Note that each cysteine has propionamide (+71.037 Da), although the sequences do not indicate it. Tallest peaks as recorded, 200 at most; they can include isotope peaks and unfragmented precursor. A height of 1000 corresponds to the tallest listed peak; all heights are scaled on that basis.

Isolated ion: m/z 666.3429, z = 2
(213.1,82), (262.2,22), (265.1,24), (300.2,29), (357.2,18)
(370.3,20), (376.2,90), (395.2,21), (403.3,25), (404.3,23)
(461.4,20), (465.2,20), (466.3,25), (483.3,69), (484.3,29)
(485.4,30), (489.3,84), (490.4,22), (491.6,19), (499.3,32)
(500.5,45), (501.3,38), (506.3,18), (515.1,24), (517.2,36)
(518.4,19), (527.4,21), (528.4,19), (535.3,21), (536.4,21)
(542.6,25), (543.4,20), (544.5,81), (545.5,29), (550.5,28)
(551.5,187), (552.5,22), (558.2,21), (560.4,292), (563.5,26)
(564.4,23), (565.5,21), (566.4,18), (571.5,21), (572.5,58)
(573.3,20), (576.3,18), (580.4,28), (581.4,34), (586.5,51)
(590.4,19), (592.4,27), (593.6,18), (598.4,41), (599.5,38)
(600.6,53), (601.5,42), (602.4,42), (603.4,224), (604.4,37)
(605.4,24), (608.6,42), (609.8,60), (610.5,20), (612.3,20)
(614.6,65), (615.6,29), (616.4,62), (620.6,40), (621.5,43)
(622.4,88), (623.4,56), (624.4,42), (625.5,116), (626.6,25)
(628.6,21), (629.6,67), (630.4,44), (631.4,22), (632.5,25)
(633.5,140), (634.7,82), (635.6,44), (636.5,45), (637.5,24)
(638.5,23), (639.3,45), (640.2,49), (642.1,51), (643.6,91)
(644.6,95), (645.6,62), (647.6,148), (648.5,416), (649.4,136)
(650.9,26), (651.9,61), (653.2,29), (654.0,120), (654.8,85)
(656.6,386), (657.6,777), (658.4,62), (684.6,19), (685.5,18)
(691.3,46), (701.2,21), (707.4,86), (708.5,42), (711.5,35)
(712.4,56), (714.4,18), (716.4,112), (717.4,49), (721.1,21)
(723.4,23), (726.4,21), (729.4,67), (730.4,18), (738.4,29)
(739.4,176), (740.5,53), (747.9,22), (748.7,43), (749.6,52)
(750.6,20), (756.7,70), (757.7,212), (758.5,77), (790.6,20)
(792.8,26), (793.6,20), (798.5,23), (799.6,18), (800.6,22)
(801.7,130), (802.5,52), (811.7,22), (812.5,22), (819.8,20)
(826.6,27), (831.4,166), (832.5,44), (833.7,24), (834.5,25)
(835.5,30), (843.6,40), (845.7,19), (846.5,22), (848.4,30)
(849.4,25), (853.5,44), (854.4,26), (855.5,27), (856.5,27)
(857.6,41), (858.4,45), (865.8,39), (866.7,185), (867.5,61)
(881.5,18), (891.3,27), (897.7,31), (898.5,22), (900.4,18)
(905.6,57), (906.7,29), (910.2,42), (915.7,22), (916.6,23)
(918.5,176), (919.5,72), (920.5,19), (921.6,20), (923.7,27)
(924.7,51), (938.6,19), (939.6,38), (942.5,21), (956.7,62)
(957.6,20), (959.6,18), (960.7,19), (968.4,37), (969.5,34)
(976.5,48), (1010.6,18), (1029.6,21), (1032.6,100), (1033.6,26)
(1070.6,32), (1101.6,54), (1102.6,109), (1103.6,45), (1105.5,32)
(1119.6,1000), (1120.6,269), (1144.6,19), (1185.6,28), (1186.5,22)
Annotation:
  213.1 b2
  262.2 y2
  300.2 b3
  376.2 y3
  483.3 b5-18
  489.3 y4
  490.4 y4 isotope
  551.5 y10-18(2+)
  560.4 y10(2+)
  603.4 y5
  604.4 y5 isotope
  616.4 b6
  657.6 p-18(2+)
  712.4 b7-17
  716.4 y6
  717.4 y6 isotope
  729.4 b7
  730.4 b7 isotope
  831.4 y7
  832.5 y7 isotope
  918.5 y8
  919.5 y8 isotope
  1032.6 y9
  1033.6 y9 isotope
  1070.6 b10
  1102.6 y10-17
  1103.6 y10-17 isotope
  1119.6 y10
  1120.6 y10 isotope
  1185.6 b11
  1186.5 b11 isotope
Proposed peptide: LVSNSDINLNDK, firm, 99%
Modified residues: none | Calculated monoisotopic mass: 1330.6729 Da | Share of listed intensity explained: 37% | Bonds covered: 10 of 11 | Precursor neutral mass: 1330.671 Da

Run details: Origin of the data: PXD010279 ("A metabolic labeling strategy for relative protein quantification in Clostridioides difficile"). The sample is from Clostridioides difficile 630. The study establishes 15N metabolic labeling for relative protein quantification in Clostridioides difficile 630Δerm. Cytosolic proteomes of cells grown in complex medium (BHI) and two minimal media (CDMM, CDCM), harvested in late exponential and early stationary phase in biological triplicates, were spiked with a 15N-labelled heavy standard and compared with label-free quantification (NSAF, LFQ). Sample details: strain: 630Δerm; material: cells; extract: cytosolic protein fraction; medium: brain heart infusion (BHI) complex medium; time: late exponential phase; internal standard: 15N-labelled cells grown on 15N-CDCM. Protease used: trypsin. Fragment spectra were generated by CID and measured on LTQ Orbitrap Velos. Fragment masses are of low resolution, good to about 0.5 m/z.